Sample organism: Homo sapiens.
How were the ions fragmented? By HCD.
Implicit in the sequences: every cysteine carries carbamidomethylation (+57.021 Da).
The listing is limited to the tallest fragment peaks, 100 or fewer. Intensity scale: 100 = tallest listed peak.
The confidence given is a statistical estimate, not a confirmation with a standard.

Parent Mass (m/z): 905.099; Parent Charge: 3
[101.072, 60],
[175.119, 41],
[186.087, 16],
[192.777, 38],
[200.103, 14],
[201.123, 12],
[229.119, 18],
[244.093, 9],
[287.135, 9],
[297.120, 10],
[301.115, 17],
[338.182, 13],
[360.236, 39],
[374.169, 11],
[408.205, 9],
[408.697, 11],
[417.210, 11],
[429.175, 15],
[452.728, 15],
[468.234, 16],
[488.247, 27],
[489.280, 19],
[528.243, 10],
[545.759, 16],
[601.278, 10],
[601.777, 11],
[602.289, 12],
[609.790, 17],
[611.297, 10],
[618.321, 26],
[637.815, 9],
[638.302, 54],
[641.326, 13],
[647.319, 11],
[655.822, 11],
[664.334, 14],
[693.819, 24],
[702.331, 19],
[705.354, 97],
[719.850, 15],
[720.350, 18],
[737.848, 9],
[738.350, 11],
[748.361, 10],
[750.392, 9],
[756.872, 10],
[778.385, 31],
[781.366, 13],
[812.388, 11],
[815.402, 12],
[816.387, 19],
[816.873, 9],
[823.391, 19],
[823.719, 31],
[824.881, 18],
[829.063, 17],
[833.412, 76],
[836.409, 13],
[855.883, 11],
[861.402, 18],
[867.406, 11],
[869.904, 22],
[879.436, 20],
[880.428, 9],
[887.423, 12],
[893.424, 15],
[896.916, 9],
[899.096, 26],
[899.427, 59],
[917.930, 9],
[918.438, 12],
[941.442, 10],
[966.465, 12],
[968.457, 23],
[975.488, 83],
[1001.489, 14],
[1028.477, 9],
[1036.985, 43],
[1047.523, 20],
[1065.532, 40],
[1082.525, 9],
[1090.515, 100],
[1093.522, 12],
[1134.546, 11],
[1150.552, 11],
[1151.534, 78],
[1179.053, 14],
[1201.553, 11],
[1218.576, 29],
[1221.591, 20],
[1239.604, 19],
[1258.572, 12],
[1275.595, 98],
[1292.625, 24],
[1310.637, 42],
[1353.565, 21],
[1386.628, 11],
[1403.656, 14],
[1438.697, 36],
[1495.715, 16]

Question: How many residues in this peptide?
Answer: 26 residues long.

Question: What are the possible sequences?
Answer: LDQGNLHTSVSSAQGQDAAQSEEKRG - confident

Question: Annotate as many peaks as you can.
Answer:
1090.515,y10
1275.595,y12
705.354,y6
975.488,y9
833.412,y7
101.072,imm Q
899.427,parent-NH3^3
638.302,y12^2
1036.985,y20^2
1310.637,b13
1065.532,b10
360.236,y3
1438.697,b14
778.385,b7
1218.576,y11
488.247,y9^2
899.096,parent-H2O^3
618.321,y5
693.819,y13-NH3^2
1292.625,b13-H2O
968.457,y19^2
869.904,b17^2
1221.591,b12-H2O
879.436,b8
1047.523,b10-H2O
816.387,y7-NH3
1239.604,b12
489.280,y4
702.331,y13^2
720.350,b14^2 M+1
229.119,b2
824.881,y16^2
301.115,int DQG
829.063,y24^3
609.790,y11^2
1495.715,b15
186.087,int QG
545.759,y10^2
452.728,y8^2
719.850,b14^2
429.175,int QGQD
1179.053,y23^2
1403.656,y13
200.103,int AQ
641.326,b6
781.366,y15^2
1093.522,y21^2
918.438,y18^2 M+1
1258.572,y12-NH3
887.423,y8-NH3
201.123,a2
815.402,y7-H2O
966.465,b9
738.350,y14^2 M+1
1201.553,y11-NH3
1386.628,y13-NH3
867.406,y25^3
408.697,y7-NH3^2
417.210,y7^2
374.169,int SSAQ
812.388,b16^2
1150.552,y22^2
601.777,y11-NH3^2 M+1
655.822,b13^2
1134.546,b11-H2O
528.243,b5
601.278,y11-NH3^2
611.297,b12-H2O^2
748.361,b15^2
917.930,y18^2
1028.477,y20-NH3^2
408.205,y7-H2O^2
737.848,y14^2
750.392,a7
287.135,int SAQ
896.916,b18-NH3^2
244.093,int DQ